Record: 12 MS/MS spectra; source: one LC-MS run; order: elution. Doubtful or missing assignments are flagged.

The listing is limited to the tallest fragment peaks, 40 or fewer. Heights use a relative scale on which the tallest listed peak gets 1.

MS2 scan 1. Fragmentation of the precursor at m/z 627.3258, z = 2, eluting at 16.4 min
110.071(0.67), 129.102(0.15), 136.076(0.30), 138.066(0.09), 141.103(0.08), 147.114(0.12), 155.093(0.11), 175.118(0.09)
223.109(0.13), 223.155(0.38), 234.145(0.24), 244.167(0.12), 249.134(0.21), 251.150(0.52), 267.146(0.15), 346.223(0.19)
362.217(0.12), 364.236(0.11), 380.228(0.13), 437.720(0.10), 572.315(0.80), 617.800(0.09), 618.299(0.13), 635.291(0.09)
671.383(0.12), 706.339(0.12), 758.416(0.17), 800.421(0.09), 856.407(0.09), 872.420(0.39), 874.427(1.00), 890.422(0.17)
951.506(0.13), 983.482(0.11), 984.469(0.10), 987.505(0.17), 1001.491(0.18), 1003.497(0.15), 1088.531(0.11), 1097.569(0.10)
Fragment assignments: 147.114 = y1 | 234.145 = y2 | 635.291 = y6 | 706.339 = y7 | 874.427 = y9 | 437.720 = y9(2+) | 987.505 = y10 | 267.146 = b2 | 380.228 = b3 | 129.102 = y1-H2O | 856.407 = y9-H2O | 249.134 = b2-H2O | 362.217 = b3-H2O | 1003.497 = b10-NH3 | 110.071 = imm H
Peptide call: H[Oxidation]LIPAANTGESK, probability 0.60

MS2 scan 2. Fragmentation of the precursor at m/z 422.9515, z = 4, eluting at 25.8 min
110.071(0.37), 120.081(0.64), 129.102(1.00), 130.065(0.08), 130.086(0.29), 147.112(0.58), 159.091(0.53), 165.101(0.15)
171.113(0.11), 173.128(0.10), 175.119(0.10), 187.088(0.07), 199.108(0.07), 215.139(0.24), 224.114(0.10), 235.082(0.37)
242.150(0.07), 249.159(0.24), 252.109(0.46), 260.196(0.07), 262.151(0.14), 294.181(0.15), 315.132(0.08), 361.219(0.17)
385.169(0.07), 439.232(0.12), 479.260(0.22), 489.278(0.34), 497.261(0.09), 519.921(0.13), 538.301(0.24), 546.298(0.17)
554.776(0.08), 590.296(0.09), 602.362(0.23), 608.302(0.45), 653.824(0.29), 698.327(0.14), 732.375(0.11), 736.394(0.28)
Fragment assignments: 147.112 = y1 | 294.181 = y2 | 479.260 = y4 | 608.302 = y5 | 736.394 = y6 | 497.261 = y8(2+) | 554.776 = y9(2+) | 653.824 = y11(2+) | 519.921 = y13(3+) | 129.102 = y1-H2O | 130.086 = y1-NH3 | 590.296 = y5-H2O | 171.113 = internal PT-CO | 199.108 = internal PT | 224.114 = internal NH-CO | 252.109 = internal NH | 385.169 = internal PTDA | 110.071 = imm H | 120.081 = imm F | 159.091 = imm W
Peptide call: MNHPTDAWKEGQFK, probability 0.99
Error: -0.5 ppm; Explained intensity: 65%; Cleavage: one end was not made by the enzyme; Order not fixed by the main ion series: N2-H3, P4-T5, A7-W8, G11-Q12

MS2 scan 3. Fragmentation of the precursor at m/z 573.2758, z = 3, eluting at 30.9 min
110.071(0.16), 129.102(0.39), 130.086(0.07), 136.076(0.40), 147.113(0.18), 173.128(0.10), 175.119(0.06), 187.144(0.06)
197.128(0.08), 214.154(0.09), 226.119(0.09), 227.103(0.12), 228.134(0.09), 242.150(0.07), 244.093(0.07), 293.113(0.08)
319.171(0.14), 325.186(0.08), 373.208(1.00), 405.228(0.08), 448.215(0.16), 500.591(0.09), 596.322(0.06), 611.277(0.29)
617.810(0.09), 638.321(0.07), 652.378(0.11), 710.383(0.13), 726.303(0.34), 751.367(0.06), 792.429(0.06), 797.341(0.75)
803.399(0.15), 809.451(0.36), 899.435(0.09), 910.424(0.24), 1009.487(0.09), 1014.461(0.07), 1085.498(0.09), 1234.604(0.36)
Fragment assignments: 147.113 = y1 | 652.378 = y6 | 899.435 = y9 | 1014.461 = y10 | 1085.498 = y11 | 242.150 = b2 | 129.102 = y1-H2O | 130.086 = y1-NH3 | 214.154 = a2 | 110.071 = imm H | 136.076 = imm Y
Peptide call: QLVYEADGCSPHGTLK, probability 0.90
Error: -5.0 ppm; Explained intensity: 24%; Order not fixed by the main ion series: Q1-L2, V3-E5, G8-S10, P11-L15

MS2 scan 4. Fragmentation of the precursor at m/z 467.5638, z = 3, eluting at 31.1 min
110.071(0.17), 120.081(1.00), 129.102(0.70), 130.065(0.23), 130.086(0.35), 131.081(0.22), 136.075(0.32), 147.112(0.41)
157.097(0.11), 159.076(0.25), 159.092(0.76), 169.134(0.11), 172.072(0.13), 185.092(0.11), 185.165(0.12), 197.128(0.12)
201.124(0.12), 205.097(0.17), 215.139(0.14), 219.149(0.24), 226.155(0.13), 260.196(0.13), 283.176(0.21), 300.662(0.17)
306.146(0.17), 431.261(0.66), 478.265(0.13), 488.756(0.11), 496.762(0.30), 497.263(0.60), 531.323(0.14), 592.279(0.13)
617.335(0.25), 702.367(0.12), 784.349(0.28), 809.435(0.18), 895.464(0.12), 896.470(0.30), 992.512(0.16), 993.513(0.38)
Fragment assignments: 147.112 = y1 | 260.196 = y2 | 431.261 = y4 | 617.335 = y5 | 784.349 = b8 | 129.102 = y1-H2O | 130.086 = y1-NH3 | 300.662 = y5-NH3(2+) | 159.092 = imm W
Peptide call: GGT[Dehydrated]LKDDDWGNIK, probability 0.20; or GGTLKD[Dehydrated]DDWGNIK, probability 0.05; or GGTLKDD[Dehydrated]DWGNIK, probability 0.05; or GGTLKDDD[Dehydrated]WGNIK, probability 0.05
The doubt is over which residue is modified.

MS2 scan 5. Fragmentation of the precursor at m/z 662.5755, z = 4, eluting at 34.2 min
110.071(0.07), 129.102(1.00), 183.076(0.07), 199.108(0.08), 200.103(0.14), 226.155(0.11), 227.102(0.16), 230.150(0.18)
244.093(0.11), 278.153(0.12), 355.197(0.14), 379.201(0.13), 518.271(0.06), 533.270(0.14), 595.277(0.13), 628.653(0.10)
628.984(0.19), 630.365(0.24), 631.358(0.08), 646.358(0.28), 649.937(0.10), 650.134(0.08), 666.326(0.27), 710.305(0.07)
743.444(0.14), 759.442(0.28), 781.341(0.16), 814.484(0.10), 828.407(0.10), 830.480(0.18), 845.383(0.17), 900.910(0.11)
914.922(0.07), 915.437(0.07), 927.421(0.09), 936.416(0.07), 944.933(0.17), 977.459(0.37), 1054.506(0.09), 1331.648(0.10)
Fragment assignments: 278.153 = y2 | 379.201 = y3 | 595.277 = y5 | 710.305 = y6 | 781.341 = y7 | 977.459 = y9 | 1331.648 = y12 | 666.326 = y12(2+) | 845.383 = y15(2+) | 944.933 = y17(2+) | 533.270 = b4 | 646.358 = b5 | 759.442 = b6 | 830.480 = b7 | 900.910 = y16-NH3(2+) | 936.416 = y17-NH3(2+) | 199.108 = internal EP-CO | 200.103 = internal AQ | 226.155 = internal KP | 227.102 = internal EP | 230.150 = internal TK | 244.093 = internal QD | 355.197 = internal PEK
Peptide call: KP[Oxidation]YQLIAQDNEPEKPVADSETKM, probability 0.60

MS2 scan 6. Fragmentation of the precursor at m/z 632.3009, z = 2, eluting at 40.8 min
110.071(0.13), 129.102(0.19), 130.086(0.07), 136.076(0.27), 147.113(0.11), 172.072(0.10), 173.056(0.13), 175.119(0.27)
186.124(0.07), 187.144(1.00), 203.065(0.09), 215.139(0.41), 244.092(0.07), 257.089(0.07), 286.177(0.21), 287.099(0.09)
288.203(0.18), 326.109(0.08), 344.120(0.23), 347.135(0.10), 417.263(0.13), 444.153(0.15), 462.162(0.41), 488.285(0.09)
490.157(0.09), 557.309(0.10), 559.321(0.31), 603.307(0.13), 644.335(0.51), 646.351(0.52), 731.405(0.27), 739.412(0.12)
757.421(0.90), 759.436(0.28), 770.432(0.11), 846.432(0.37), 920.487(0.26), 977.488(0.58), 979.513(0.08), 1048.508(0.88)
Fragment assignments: none made
Peptide call: none found

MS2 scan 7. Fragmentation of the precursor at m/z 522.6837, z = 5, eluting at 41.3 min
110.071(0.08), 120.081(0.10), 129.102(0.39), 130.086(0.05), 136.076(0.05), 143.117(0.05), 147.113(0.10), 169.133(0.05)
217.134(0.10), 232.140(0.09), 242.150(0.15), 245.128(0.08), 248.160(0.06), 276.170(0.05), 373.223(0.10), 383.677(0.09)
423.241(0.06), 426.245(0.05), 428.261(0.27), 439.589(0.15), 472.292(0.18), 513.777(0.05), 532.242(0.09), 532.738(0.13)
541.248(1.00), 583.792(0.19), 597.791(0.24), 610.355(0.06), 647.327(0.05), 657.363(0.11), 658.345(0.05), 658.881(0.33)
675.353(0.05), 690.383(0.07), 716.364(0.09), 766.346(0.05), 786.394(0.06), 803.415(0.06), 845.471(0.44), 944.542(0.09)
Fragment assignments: none made
Peptide call: unknown

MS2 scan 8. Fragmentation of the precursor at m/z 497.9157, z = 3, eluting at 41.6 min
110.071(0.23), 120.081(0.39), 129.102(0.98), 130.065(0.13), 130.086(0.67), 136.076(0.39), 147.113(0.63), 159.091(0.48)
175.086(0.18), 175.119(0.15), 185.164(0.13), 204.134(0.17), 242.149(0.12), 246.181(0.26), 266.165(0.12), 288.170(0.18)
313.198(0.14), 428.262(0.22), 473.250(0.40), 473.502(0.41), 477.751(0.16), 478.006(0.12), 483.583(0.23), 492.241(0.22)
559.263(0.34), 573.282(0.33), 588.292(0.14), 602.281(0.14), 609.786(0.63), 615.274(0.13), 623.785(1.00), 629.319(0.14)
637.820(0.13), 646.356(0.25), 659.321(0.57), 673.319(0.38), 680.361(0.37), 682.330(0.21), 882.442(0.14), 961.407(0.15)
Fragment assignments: 147.113 = y1 | 246.181 = y2 | 266.165 = y4(2+) | 646.356 = y5 | 313.198 = b2 | 573.282 = b4 | 559.263 = b8(2+) | 623.785 = b9(2+) | 673.319 = b10(2+) | 130.086 = y1-NH3 | 629.319 = y5-NH3 | 659.321 = y10-H2O(2+) | 615.274 = b9-NH3(2+) | 129.102 = a1 | 492.241 = parent-NH3(3+) | 159.091 = imm W
Peptide call: [Carbamyl]-LRMESWDREVK, probability 0.80

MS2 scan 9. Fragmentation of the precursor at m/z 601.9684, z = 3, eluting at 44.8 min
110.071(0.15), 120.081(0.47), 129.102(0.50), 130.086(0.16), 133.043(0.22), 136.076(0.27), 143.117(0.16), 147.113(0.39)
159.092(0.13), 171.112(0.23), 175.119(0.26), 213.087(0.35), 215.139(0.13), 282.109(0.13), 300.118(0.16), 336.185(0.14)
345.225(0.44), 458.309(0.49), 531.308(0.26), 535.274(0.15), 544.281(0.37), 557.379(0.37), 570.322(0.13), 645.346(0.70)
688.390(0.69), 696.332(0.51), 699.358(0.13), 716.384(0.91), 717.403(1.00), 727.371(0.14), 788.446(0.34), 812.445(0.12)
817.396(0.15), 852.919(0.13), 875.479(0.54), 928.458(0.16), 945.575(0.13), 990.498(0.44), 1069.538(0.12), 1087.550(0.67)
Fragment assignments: 147.113 = y1 | 696.332 = y12(2+) | 817.396 = y14(2+) | 852.919 = y15(2+) | 171.112 = b2 | 129.102 = y1-H2O | 130.086 = y1-NH3 | 143.117 = a2 | 136.076 = imm Y
Peptide call: VAIEPGVPREVDEYCK, probability 0.85
Error: -2.2 ppm; Explained intensity: 19%; Taxon: Mus musculus; Order not fixed by the main ion series: I3-E4, P5-C15

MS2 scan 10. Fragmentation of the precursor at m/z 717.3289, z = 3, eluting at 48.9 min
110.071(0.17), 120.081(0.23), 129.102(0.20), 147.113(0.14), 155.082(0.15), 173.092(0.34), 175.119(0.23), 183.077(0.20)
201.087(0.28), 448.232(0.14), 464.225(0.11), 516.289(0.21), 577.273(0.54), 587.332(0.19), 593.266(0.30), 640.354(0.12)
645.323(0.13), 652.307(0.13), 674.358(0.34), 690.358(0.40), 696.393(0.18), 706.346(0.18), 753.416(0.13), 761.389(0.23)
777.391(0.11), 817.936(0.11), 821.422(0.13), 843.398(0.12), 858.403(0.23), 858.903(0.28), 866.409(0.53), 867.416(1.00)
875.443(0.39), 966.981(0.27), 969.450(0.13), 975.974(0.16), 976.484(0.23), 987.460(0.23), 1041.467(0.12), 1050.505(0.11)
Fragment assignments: none made
Peptide call: none found

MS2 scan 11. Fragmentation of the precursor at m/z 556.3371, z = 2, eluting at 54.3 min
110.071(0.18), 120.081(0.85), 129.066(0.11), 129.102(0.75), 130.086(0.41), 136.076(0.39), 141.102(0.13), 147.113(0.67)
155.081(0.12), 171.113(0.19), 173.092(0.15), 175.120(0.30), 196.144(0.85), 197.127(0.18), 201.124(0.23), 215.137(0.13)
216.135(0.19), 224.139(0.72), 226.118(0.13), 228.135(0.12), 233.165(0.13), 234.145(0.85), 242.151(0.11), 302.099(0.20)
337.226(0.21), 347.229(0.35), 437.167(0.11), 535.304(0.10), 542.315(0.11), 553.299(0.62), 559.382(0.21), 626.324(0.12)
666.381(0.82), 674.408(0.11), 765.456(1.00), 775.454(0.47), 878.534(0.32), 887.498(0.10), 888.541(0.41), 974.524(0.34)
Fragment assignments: none made
Peptide call: no confident match

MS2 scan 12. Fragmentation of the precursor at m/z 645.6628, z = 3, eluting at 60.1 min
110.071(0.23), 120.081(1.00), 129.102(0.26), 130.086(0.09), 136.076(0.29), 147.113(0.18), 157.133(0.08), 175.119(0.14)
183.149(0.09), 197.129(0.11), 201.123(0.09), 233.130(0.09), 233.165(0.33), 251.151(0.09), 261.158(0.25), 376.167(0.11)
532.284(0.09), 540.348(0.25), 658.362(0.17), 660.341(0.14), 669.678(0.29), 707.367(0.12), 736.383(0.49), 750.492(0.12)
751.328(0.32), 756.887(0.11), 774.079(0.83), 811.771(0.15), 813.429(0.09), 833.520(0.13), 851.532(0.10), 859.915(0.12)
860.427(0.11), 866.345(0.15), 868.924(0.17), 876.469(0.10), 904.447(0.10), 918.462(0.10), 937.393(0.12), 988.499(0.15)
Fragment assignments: 147.113 = y1 | 261.158 = y2 | 751.328 = y6 | 376.167 = y6(2+) | 866.345 = y7 | 937.393 = y8 | 540.348 = b5 | 750.492 = b7 | 851.532 = b8 | 129.102 = y1-H2O | 130.086 = y1-NH3 | 120.081 = b2-H2O(2+) | 833.520 = b8-H2O | 136.076 = imm Y
Peptide call: KQGLLPLTFADPS[Formyl]DYNK, probability 0.85
Error: -6.2 ppm; Explained intensity: 42%; Taxon: Mus musculus; Order not fixed by the main ion series: K1-L5, P6-L7, P12-Y15

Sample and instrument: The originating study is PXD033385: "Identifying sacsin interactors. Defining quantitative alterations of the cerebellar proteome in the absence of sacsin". The study covers Homo sapiens and Mus musculus. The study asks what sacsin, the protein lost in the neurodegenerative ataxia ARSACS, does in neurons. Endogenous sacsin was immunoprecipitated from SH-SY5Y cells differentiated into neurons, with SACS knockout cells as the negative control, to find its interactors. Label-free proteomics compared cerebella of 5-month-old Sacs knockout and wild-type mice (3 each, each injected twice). Sample conditions: strain: C57BL/6; material: cerebellum; genotype: Sacs knockout; extract: whole tissue lysate (8 M urea); method: Orbitrap Exploris 480. Protein digestion was performed with trypsin. Frag. method: HCD.